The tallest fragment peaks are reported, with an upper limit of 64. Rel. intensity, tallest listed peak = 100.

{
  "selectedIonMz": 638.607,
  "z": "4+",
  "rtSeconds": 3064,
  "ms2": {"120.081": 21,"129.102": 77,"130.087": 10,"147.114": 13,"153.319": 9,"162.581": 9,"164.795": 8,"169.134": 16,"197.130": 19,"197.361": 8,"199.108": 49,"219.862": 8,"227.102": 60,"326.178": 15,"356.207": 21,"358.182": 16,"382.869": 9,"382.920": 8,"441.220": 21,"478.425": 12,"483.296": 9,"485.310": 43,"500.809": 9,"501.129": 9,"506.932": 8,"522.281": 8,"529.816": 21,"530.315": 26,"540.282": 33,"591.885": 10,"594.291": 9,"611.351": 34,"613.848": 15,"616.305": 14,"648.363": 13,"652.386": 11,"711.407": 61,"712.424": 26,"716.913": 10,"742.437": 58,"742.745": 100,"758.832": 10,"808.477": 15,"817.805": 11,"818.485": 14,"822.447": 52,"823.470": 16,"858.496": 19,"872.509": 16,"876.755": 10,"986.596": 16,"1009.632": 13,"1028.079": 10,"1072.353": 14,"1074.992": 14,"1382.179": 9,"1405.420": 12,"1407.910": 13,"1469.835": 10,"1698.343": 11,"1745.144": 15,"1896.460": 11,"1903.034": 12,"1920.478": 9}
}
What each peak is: 147.114 y1 +K; 485.310 y5; 711.407 y7 +PE; 356.207 y7(2+); 822.447 y15(2+); 197.130 b2 +VP; 129.102 y1-H2O; 130.087 y1-NH3; 169.134 a2; 483.296 PGSIK internal; 120.081 immonium F
Rank 1: VPEPGSIKVPDQGFIKFPEPGAIK as its M+1 isotope
Match confidence: very likely
Theoretical neutral mass: 2549.3894 Da; Intensity explained: 27%; Protein: Small proline-rich protein 3 (SPRR3, Q9UBC9); Protein positions: 109-132; Species: Homo sapiens; Measured neutral mass: 2550.399 Da (M+1 peak); Order taken from the database: V1-P2, E3-V9, P10-F17, P18-E19, P20-I23

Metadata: This sample is of Homo sapiens origin. Proteolysis was carried out with trypsin. Fragmentation was carried out by HCD.